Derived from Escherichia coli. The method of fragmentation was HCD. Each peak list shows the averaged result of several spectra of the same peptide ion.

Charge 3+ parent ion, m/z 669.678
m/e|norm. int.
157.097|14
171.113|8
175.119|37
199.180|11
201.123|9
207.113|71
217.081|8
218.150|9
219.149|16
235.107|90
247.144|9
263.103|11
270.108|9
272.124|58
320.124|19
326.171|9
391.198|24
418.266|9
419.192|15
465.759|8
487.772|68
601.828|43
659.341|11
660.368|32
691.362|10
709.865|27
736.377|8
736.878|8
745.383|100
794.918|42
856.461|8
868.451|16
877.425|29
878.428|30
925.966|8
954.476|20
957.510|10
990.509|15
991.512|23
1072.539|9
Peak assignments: y2-NH3 (201.123), y2 (218.150), y4 (418.266), y7 (691.362), y9 (877.425), y9 iso1 (878.428), y10 (990.509)
Sequence: NAHYK[Propionyl]AYILGEGTDSIAK
Confidence in the match: 0.90
Modifications: propionylation on K5 | Monoisotopic mass: 2006.0109 Da | Explained intensity: 12% | Cleavages seen: 5 of 17 | Order not shown by the fragments: N1-I8, G10-E11, G12-D14, S15-I16, A17-K18